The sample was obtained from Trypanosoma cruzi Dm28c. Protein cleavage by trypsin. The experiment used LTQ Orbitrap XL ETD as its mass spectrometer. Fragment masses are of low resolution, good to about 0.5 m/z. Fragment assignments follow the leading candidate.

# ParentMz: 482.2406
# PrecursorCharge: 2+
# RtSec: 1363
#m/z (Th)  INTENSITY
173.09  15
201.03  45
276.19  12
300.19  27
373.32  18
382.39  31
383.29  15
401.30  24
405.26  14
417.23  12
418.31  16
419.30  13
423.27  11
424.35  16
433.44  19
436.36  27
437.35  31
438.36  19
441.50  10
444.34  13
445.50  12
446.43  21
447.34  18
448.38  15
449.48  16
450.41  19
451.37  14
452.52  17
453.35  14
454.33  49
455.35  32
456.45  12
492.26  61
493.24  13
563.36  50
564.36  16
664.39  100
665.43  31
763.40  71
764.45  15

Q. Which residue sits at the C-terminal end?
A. R, that is, arginine.

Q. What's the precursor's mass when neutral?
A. 962.467 Da. Working: subtract the proton mass 1.00728 from the m/z, then multiply by 2.

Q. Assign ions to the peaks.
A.
276.19,y2 +TR
405.26,y3 +E
492.26,y4 +S
563.36,y5 +A
664.39,y6 +T
763.40,y7 +V
382.39,y7(2+)
201.03,b2 +AE
300.19,b3 +V
401.30,b4 +T
454.33,b5-H2O
173.09,a2
493.24,y4 13C
564.36,y5 13C
665.43,y6 13C
764.45,y7 13C

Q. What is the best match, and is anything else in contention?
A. AEVTASETR
Estimated confidence: 0.99

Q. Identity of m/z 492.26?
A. For m/z 492.26, the assignment is y4: the last 4 residues (SETR), charge 1+.